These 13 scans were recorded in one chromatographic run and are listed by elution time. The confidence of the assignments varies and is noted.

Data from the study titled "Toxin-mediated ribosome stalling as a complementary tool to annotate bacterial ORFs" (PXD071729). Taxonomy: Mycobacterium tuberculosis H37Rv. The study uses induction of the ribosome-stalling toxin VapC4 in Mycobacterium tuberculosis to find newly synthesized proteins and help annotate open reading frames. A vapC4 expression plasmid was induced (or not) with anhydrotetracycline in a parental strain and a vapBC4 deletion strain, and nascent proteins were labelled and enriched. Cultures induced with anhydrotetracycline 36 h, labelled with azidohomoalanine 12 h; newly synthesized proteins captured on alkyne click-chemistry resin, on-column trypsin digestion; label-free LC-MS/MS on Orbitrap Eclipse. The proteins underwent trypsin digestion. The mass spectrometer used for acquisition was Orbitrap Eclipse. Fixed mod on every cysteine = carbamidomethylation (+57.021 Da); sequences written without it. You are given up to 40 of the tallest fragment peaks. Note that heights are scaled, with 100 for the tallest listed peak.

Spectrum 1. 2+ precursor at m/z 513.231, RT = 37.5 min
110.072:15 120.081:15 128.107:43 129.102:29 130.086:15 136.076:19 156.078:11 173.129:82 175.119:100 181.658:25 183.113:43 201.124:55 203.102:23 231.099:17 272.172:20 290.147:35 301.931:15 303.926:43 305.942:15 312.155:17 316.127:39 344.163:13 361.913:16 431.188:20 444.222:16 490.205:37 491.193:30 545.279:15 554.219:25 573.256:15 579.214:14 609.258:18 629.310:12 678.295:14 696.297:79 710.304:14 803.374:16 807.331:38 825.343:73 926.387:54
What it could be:
- VTESTW[Dioxidation]DR - very likely
Modified residues: dioxidation on W6
Bond coverage: 6 of 7
Ions assigned:
110.072 15 ?
120.081 15 ?
128.107 43 ?
129.102 29 ?
130.086 15 ?
136.076 19 ?
156.078 11 ?
173.129 82 a2
175.119 100 y1
181.658 25 ?
183.113 43 b2-H2O
201.124 55 b2
203.102 23 internal TE-CO
231.099 17 internal TE
272.172 20 ?
290.147 35 y2
301.931 15 ?
303.926 43 ?
305.942 15 ?
312.155 17 b3-H2O
316.127 39 ?
344.163 13 ?
361.913 16 ?
431.188 20 ?
444.222 16 ?
490.205 37 y3-H2O
491.193 30 y3-NH3
545.279 15 ?
554.219 25 ?
573.256 15 ?
579.214 14 ?
609.258 18 y4
629.310 12 ?
678.295 14 ?
696.297 79 y5
710.304 14 ?
803.374 16 ?
807.331 38 y6-H2O
825.343 73 y6
926.387 54 y7

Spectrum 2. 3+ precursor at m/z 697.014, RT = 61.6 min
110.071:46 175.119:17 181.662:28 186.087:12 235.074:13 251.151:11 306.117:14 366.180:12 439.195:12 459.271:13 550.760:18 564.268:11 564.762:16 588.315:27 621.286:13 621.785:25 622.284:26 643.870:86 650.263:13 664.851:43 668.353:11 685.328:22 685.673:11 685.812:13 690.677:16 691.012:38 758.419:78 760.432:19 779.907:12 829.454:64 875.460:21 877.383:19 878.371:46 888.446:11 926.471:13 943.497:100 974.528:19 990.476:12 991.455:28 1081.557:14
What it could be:
- QGQTDHLDLHNAGLEVQGR as its M+1 isotope - very likely
Modified residues: none
Bond coverage: 8 of 18
Ions assigned:
110.071 46 immonium H
175.119 17 y1
181.662 28 ?
186.087 12 b2
235.074 13 ?
251.151 11 internal HL
306.117 14 ?
366.180 12 internal DHL
439.195 12 b8-H2O²⁺
459.271 13 y4
550.760 18 ?
564.268 11 b10-H2O²⁺
564.762 16 b10-NH3²⁺
588.315 27 y5
621.286 13 b11-H2O²⁺
621.785 25 b11-NH3²⁺
622.284 26 b11-NH3²⁺ M+1
643.870 86 ?
650.263 13 b6-NH3
664.851 43 ?
668.353 11 ?
685.328 22 b13-H2O²⁺
685.673 11 ?
685.812 13 b13-NH3²⁺
690.677 16 precursor-H2O³⁺
691.012 38 precursor-NH3³⁺
758.419 78 y7
760.432 19 ?
779.907 12 y14²⁺
829.454 64 y8
875.460 21 ?
877.383 19 b8-H2O
878.371 46 b8-NH3
888.446 11 ?
926.471 13 y9-NH3
943.497 100 y9
974.528 19 ?
990.476 12 b9-H2O
991.455 28 b9-NH3
1081.557 14 ?

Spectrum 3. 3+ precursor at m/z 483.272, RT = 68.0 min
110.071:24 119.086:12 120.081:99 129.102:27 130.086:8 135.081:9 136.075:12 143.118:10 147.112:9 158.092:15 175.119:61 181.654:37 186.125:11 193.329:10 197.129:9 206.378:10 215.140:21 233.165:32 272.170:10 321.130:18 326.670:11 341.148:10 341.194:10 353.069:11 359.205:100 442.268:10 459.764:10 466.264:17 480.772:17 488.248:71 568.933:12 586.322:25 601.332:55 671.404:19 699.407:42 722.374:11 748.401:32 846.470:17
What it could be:
- KIAESGIFIEPSR as its M+1 isotope - near certain
Modified residues: none
Bond coverage: 7 of 12
Ions assigned:
110.071 24 ?
119.086 12 ?
120.081 99 immonium F
129.102 27 ?
130.086 8 ?
135.081 9 ?
136.075 12 ?
143.118 10 ?
147.112 9 ?
158.092 15 y1-NH3
175.119 61 y1
181.654 37 ?
186.125 11 ?
193.329 10 ?
197.129 9 ?
206.378 10 ?
215.140 21 ?
233.165 32 ?
272.170 10 ?
321.130 18 ?
326.670 11 ?
341.148 10 ?
341.194 10 y3-H2O
353.069 11 ?
359.205 100 y3
442.268 10 b4
459.764 10 ?
466.264 17 ?
480.772 17 ?
488.248 71 y4
568.933 12 ?
586.322 25 b6
601.332 55 y5
671.404 19 ?
699.407 42 b7
722.374 11 ?
748.401 32 y6
846.470 17 b8

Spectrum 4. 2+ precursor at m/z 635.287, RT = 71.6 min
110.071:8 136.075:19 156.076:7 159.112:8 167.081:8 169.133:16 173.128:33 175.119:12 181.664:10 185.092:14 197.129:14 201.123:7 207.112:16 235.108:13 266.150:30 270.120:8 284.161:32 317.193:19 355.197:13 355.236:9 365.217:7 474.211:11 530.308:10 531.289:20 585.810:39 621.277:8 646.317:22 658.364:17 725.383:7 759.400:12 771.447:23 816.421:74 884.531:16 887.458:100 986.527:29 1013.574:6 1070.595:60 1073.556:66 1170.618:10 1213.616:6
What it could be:
- YAVNNSFGFGGH - very likely
Modified residues: none
Bond coverage: 5 of 11
Termini: one end was not made by the enzyme
Ions assigned:
110.071 8 immonium H
136.075 19 immonium Y
156.076 7 y1
159.112 8 ?
167.081 8 ?
169.133 16 ?
173.128 33 ?
175.119 12 ?
181.664 10 ?
185.092 14 ?
197.129 14 ?
201.123 7 ?
207.112 16 a2
235.108 13 b2
266.150 30 ?
270.120 8 y3
284.161 32 ?
317.193 19 ?
355.197 13 ?
355.236 9 ?
365.217 7 ?
474.211 11 y5
530.308 10 ?
531.289 20 ?
585.810 39 ?
621.277 8 y6
646.317 22 ?
658.364 17 ?
725.383 7 ?
759.400 12 ?
771.447 23 ?
816.421 74 ?
884.531 16 ?
887.458 100 ?
986.527 29 ?
1013.574 6 ?
1070.595 60 ?
1073.556 66 ?
1170.618 10 ?
1213.616 6 ?

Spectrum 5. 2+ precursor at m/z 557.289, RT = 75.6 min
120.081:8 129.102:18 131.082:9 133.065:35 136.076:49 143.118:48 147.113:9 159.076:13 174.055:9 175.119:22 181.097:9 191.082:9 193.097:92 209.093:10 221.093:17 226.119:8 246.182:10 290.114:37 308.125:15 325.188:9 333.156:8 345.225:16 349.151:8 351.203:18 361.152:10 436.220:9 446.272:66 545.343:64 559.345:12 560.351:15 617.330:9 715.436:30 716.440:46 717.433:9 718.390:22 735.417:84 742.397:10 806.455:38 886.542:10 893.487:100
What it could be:
- GYSAW[Trp->Kynurenin]VTGLR - very likely
Modified residues: oxidation to kynurenine on W5
Bond coverage: 7 of 9
Ions assigned:
120.081 8 ?
129.102 18 ?
131.082 9 internal SA-CO
133.065 35 ?
136.076 49 immonium Y
143.118 48 ?
147.113 9 ?
159.076 13 internal SA
174.055 9 ?
175.119 22 y1
181.097 9 ?
191.082 9 ?
193.097 92 a2
209.093 10 ?
221.093 17 b2
226.119 8 ?
246.182 10 ?
290.114 37 b3-H2O
308.125 15 b3
325.188 9 ?
333.156 8 ?
345.225 16 y3
349.151 8 internal SAW[Trp->Kynurenin]
351.203 18 ?
361.152 10 b4-H2O
436.220 9 ?
446.272 66 y4
545.343 64 y5
559.345 12 ?
560.351 15 ?
617.330 9 ?
715.436 30 ?
716.440 46 ?
717.433 9 ?
718.390 22 y6-NH3
735.417 84 y6
742.397 10 ?
806.455 38 y7
886.542 10 ?
893.487 100 y8

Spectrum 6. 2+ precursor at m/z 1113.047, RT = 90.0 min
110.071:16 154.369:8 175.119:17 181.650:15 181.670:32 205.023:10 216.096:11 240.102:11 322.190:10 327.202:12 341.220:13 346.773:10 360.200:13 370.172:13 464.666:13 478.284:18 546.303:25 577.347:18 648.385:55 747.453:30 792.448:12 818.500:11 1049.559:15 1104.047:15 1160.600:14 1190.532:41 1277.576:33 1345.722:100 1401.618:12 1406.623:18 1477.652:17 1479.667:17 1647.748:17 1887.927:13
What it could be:
- AVGVLHAVAESPCGLAELCDR as its M+1 isotope - very likely
Modified residues: only the fixed ones
Bond coverage: 8 of 20
Ions assigned:
110.071 16 immonium H
154.369 8 ?
175.119 17 y1
181.650 15 ?
181.670 32 ?
205.023 10 ?
216.096 11 ?
240.102 11 ?
322.190 10 internal LHA
327.202 12 b4
341.220 13 ?
346.773 10 ?
360.200 13 ?
370.172 13 ?
464.666 13 ?
478.284 18 ?
546.303 25 ?
577.347 18 b6
648.385 55 b7
747.453 30 b8
792.448 12 ?
818.500 11 b9
1049.559 15 ?
1104.047 15 precursor-NH3²⁺
1160.600 14 ?
1190.532 41 y10
1277.576 33 y11
1345.722 100 ?
1401.618 12 ?
1406.623 18 y12
1477.652 17 y13
1479.667 17 ?
1647.748 17 y15
1887.927 13 ?

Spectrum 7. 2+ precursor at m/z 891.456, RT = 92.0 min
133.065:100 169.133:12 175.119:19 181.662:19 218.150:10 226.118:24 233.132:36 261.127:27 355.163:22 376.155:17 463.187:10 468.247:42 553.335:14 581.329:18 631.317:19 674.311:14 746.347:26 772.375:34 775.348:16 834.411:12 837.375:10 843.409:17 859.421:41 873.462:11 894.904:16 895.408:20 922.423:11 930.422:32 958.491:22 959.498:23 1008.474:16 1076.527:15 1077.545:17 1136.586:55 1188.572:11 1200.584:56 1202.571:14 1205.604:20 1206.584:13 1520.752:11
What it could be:
- LPQELPM[Oxidation]LAPGQEWR as its M+1 isotope - likely
Ions assigned:
133.065 100 ?
169.133 12 ?
175.119 19 y1
181.662 19 ?
218.150 10 ?
226.118 24 internal APG
233.132 36 ?
261.127 27 ?
355.163 22 internal PQE
376.155 17 ?
463.187 10 ?
468.247 42 b4
553.335 14 a5
581.329 18 b5
631.317 19 ?
674.311 14 ?
746.347 26 ?
772.375 34 y6
775.348 16 ?
834.411 12 y14²⁺
837.375 10 ?
843.409 17 y7
859.421 41 ?
873.462 11 ?
894.904 16 ?
895.408 20 ?
922.423 11 ?
930.422 32 ?
958.491 22 ?
959.498 23 ?
1008.474 16 ?
1076.527 15 ?
1077.545 17 ?
1136.586 55 y10-CH4SO
1188.572 11 ?
1200.584 56 y10
1202.571 14 ?
1205.604 20 ?
1206.584 13 ?
1520.752 11 ?

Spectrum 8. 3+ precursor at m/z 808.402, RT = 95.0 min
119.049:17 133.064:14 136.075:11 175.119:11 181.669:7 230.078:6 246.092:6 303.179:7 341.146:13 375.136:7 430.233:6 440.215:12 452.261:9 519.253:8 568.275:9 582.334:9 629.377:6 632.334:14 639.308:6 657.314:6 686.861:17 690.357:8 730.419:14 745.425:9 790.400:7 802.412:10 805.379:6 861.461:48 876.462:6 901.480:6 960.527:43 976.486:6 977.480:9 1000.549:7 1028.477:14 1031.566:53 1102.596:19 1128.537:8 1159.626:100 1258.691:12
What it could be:
- SAGPPPVVDADEVGAANMILTN[Deamidated]GAR - very likely
Modified residues: deamidation on N22
Bond coverage: 6 of 24
Ions assigned:
119.049 17 ?
133.064 14 ?
136.075 11 ?
175.119 11 y1
181.669 7 ?
230.078 6 ?
246.092 6 ?
303.179 7 y3
341.146 13 ?
375.136 7 ?
430.233 6 ?
440.215 12 ?
452.261 9 ?
519.253 8 y5
568.275 9 ?
582.334 9 ?
629.377 6 ?
632.334 14 y6
639.308 6 ?
657.314 6 ?
686.861 17 ?
690.357 8 ?
730.419 14 ?
745.425 9 y7
790.400 7 ?
802.412 10 precursor-H2O³⁺
805.379 6 ?
861.461 48 ?
876.462 6 y8
901.480 6 ?
960.527 43 ?
976.486 6 ?
977.480 9 ?
1000.549 7 ?
1028.477 14 ?
1031.566 53 ?
1102.596 19 ?
1128.537 8 ?
1159.626 100 ?
1258.691 12 ?

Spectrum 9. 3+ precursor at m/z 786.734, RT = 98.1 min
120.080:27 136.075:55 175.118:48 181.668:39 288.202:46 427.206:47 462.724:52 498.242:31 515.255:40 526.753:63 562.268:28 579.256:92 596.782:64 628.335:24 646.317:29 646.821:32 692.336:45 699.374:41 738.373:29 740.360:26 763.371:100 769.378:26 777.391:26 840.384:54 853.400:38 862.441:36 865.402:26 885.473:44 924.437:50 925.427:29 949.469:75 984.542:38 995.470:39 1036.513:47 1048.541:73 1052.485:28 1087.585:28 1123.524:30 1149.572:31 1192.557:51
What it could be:
- VHSETAIDAAGASVVSVALGM[Oxidation]AER as its M+1 isotope - near certain
Modified residues: oxidation on M21
Bond coverage: 13 of 23
Ions assigned:
120.080 27 ?
136.075 55 ?
175.118 48 y1
181.668 39 ?
288.202 46 ?
427.206 47 b8²⁺
462.724 52 b9²⁺
498.242 31 b10²⁺
515.255 40 y5-CH4SO
526.753 63 b11²⁺
562.268 28 b12²⁺
579.256 92 y5
596.782 64 b13-H2O²⁺
628.335 24 y6-CH4SO
646.317 29 b14-H2O²⁺
646.821 32 b14-H2O²⁺ M+1
692.336 45 y6
699.374 41 y7-CH4SO
738.373 29 b7
740.360 26 ?
763.371 100 y7
769.378 26 ?
777.391 26 ?
840.384 54 ?
853.400 38 b8
862.441 36 y8
865.402 26 ?
885.473 44 y9-CH4SO
924.437 50 b9
925.427 29 ?
949.469 75 y9
984.542 38 y10-CH4SO
995.470 39 b10
1036.513 47 ?
1048.541 73 y10
1052.485 28 b11
1087.585 28 ?
1123.524 30 b12
1149.572 31 ?
1192.557 51 b13-H2O

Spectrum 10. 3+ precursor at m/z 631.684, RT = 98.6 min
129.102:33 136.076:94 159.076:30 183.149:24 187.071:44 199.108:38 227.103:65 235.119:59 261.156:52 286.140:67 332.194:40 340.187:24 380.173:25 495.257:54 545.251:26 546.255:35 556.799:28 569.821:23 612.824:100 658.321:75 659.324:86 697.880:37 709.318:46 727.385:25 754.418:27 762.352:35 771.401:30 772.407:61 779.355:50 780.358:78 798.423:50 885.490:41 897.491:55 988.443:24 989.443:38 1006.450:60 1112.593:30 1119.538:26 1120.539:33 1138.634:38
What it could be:
- DAVVLNAAGAIVAHAGLSSR as its M+1 isotope - very likely
Modified residues: none
Bond coverage: 7 of 19
Ions assigned:
129.102 33 ?
136.076 94 ?
159.076 30 a2
183.149 24 ?
187.071 44 b2
199.108 38 ?
227.103 65 ?
235.119 59 ?
261.156 52 ?
286.140 67 b3
332.194 40 ?
340.187 24 ?
380.173 25 ?
495.257 54 ?
545.251 26 ?
546.255 35 ?
556.799 28 ?
569.821 23 y12²⁺
612.824 100 ?
658.321 75 ?
659.324 86 ?
697.880 37 y15²⁺
709.318 46 ?
727.385 25 y7
754.418 27 ?
762.352 35 ?
771.401 30 ?
772.407 61 ?
779.355 50 ?
780.358 78 ?
798.423 50 y8
885.490 41 ?
897.491 55 y9
988.443 24 ?
989.443 38 ?
1006.450 60 ?
1112.593 30 ?
1119.538 26 ?
1120.539 33 ?
1138.634 38 y12

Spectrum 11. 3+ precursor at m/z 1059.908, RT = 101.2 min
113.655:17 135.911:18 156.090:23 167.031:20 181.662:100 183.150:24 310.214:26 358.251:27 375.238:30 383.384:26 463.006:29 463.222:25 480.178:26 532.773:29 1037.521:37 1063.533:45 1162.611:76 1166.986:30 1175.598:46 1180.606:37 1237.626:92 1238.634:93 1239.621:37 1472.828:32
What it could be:
- KGYVSTAVEAGVPIVPAVSIGGQESQLYLSR as its M+2 isotope - toss-up
Ions assigned:
113.655 17 ?
135.911 18 ?
156.090 23 ?
167.031 20 ?
181.662 100 ?
183.150 24 ?
310.214 26 internal VPI
358.251 27 ?
375.238 30 y3
383.384 26 ?
463.006 29 ?
463.222 25 ?
480.178 26 ?
532.773 29 ?
1037.521 37 ?
1063.533 45 ?
1162.611 76 b12
1166.986 30 ?
1175.598 46 ?
1180.606 37 y10
1237.626 92 y11
1238.634 93 y11 M+1
1239.621 37 ?
1472.828 32 ?

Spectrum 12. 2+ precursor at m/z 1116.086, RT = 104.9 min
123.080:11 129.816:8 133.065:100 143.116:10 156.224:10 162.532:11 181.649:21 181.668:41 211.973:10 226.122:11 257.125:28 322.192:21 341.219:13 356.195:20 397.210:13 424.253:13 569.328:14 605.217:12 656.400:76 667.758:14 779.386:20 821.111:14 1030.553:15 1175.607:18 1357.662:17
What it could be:
- GAQVLVGSEDVDGVFTPGELLK as its M+1 isotope - toss-up
Ions assigned:
123.080 11 ?
129.816 8 ?
133.065 100 ?
143.116 10 ?
156.224 10 ?
162.532 11 ?
181.649 21 ?
181.668 41 ?
211.973 10 ?
226.122 11 ?
257.125 28 b3
322.192 21 ?
341.219 13 internal QVL
356.195 20 b4
397.210 13 internal PGEL
424.253 13 ?
569.328 14 ?
605.217 12 ?
656.400 76 y6
667.758 14 ?
779.386 20 ?
821.111 14 ?
1030.553 15 ?
1175.607 18 ?
1357.662 17 ?

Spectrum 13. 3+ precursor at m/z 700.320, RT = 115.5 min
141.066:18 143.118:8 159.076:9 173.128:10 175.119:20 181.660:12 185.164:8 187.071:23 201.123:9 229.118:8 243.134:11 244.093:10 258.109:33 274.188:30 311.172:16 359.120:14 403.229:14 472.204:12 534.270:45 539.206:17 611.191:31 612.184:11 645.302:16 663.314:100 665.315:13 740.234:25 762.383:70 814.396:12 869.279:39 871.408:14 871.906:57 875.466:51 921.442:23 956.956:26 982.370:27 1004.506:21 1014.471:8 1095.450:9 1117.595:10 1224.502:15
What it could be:
- ADAVDDEELLELVEMEVR with an aluminium ion in place of three protons (+23.958 Da); the site is not settled - very likely
Ions assigned:
141.066 18 ?
143.118 8 ?
159.076 9 a2
173.128 10 ?
175.119 20 y1
181.660 12 ?
185.164 8 ?
187.071 23 b2
201.123 9 internal VE-CO
229.118 8 internal VE
243.134 11 internal EL
244.093 10 ?
258.109 33 b3
274.188 30 y2
311.172 16 ?
359.120 14 ?
403.229 14 y3
472.204 12 b5
534.270 45 y4
539.206 17 ?
611.191 31 ?
612.184 11 ?
645.302 16 y5-H2O
663.314 100 y5
665.315 13 ?
740.234 25 b7
762.383 70 y6
814.396 12 ?
869.279 39 b8
871.408 14 ?
871.906 57 y14²⁺
875.466 51 y7
921.442 23 y15²⁺
956.956 26 y16²⁺
982.370 27 b9
1004.506 21 y8
1014.471 8 y17²⁺
1095.450 9 b10
1117.595 10 y9
1224.502 15 b11